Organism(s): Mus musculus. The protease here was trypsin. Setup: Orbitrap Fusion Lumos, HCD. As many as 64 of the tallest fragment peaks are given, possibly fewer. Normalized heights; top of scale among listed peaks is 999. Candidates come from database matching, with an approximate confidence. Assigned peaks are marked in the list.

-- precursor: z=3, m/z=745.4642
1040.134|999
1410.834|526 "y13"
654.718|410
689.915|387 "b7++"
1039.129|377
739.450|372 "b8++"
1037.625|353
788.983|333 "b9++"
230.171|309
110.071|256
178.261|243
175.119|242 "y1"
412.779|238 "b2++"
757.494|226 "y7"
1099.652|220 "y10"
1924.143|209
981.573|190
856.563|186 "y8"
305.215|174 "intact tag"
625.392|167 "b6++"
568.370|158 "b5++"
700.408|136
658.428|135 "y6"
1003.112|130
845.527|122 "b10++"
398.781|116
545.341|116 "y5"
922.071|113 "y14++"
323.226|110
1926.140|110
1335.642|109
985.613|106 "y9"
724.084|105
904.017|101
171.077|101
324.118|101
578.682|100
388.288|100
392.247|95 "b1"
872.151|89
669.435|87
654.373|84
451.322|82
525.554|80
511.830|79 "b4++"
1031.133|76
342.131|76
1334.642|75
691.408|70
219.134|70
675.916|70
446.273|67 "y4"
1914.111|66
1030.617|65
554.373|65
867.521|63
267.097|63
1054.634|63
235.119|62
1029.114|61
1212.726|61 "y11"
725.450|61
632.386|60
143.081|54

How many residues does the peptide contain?
It has 15 residues.

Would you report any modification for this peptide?
The answer is yes: a TMTpro tag on the N-terminus and a TMTpro tag on K2.

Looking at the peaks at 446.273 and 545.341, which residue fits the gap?
Peak-to-peak difference 99.068; matches valine (V), residue mass 99.068.

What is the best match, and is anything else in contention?
[TMTpro]-SK[TMTpro]PTLNEVVIVSAIR [confident]